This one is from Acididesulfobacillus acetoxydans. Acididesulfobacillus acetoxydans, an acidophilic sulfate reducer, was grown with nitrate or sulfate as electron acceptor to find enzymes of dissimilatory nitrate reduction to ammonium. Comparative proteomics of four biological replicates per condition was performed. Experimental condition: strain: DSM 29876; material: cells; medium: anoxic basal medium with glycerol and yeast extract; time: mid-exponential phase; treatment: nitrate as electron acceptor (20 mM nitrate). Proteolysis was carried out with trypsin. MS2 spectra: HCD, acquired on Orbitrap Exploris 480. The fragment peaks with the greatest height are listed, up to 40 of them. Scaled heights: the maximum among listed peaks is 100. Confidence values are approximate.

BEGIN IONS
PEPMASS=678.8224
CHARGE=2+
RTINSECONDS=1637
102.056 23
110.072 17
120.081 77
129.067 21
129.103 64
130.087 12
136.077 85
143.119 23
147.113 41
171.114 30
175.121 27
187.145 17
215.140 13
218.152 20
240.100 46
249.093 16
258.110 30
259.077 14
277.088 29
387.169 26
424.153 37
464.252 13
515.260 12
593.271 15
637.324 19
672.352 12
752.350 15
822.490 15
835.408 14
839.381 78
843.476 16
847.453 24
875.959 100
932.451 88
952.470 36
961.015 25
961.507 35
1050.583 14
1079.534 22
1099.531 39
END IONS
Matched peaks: 147.113 y1; 637.324 y5; 752.350 y6; 839.381 y7; 952.470 y8; 1099.531 y9; 258.110 b2; 129.103 y1-H2O; 130.087 y1-NH3; 240.100 b2-H2O; 387.169 b3-H2O; 102.056 a1; 120.081 F immonium
First choice: EQFLSDEDFVK (99%)
PTMs: none
Calculated monoisotopic mass: 1355.6245 Da
Error: +4.2 ppm
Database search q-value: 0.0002
Protein's organism: Acididesulfobacillus acetoxydans
Neutral mass: 1355.630 Da
Order taken from the database: E1-Q2, E7-V10
Probable co-eluting peptide: M(+15.99)EFPELTEMGR (2+), giving 175.121 y1; 277.088 b2; 424.153 b3; 593.271 y5; 835.408 y7; 932.451 y8